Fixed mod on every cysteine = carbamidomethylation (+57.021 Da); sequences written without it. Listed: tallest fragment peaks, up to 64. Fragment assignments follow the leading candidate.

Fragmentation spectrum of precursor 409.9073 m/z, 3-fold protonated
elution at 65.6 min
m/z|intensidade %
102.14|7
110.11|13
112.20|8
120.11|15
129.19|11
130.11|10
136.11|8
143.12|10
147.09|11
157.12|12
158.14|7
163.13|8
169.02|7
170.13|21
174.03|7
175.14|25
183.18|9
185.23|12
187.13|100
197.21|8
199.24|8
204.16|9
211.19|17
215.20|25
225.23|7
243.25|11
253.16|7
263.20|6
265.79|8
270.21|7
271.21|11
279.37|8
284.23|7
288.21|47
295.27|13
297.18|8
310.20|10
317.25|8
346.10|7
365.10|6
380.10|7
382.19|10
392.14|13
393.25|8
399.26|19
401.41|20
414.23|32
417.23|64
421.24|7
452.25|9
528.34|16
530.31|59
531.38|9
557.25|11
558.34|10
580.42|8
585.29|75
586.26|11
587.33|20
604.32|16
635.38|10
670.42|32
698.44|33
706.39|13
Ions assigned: y(1) (175.14) | y(2) (288.21) | y(3) (417.23) | y(4) (530.31) | y(4)++ (265.79) | b(3) (399.26) | b(4) (528.34) | b(5) (585.29) | b(6) (698.44) | y(1)-H2O (157.12) | y(2)-NH3 (271.21) | b(2)-NH3 (253.16) | b(3)-NH3 (382.19) | b(5)-H2O++ (284.23) | a(1) (129.19) | y(4) isotope (531.38) | b(5) isotope (586.26)
Top hit: RLEEGLIELR, 0.99
Chemical formula: C53H94N16O17; Calculated monoisotopic mass: 1226.6983 Da; Mass error: +1.5 ppm; Cleavages seen: 7 of 9

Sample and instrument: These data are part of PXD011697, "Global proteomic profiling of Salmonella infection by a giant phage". The biological material was derived from Salmonella phage SPN3US. Sample conditions: material: cells; medium: M9CA medium with glucose. Proteins were proteolysed with trypsin. Instrument of acquisition: Orbitrap Fusion Lumos. Low-resolution MS/MS; allow 0.5 m/z on fragment masses.